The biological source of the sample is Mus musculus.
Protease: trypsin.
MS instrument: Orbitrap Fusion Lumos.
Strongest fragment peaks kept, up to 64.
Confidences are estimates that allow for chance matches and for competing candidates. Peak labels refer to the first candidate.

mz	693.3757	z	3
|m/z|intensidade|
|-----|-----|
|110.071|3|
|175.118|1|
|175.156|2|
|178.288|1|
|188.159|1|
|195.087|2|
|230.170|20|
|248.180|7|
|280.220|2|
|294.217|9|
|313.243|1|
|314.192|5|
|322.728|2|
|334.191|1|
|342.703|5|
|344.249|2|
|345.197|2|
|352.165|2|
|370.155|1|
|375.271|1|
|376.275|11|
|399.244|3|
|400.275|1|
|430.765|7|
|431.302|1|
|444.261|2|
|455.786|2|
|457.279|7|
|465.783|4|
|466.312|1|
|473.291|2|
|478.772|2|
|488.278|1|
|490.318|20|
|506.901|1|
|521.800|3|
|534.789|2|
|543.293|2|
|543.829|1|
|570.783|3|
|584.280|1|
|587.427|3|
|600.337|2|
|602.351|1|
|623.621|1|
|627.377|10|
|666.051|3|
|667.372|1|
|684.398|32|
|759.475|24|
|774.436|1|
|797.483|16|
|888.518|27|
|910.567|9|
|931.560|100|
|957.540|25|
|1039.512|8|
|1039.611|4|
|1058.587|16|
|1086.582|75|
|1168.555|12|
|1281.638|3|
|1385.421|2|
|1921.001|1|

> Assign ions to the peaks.
110.071,immonium H
195.087,int GH
230.170,whole tag
294.217,b(1)^2+
314.192,y(3)^2+
322.728,b(2)^2+
334.191,y(4)-NH3^2+
342.703,y(4)^2+
376.275,y(1)
399.244,y(5)^2+
455.786,y(6)^2+
473.291,y(2)-NH3
490.318,y(2)
587.427,b(1)
627.377,y(3)
667.372,y(4)-NH3
684.398,y(4)
759.475,b(3)
797.483,y(5)
888.518,b(4)
910.567,y(6)
1039.512,b(5)
1039.611,y(7)
1168.555,b(6)
1281.638,b(7)

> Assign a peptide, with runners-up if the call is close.
#1 (+229.16)-K(+229.16)GDEC(+47.98)ELLGHNK(+229.16) | 0.90

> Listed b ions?
b1, b2, b3, b4, b5, b6 and b7.

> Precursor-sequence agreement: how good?
The theoretical value, m/z 693.3767, yields a relative error of -1.4 ppm.

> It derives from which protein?
Elongation factor Tu, mitochondrial (Tufm, Q8BFR5), residues 286 to 297.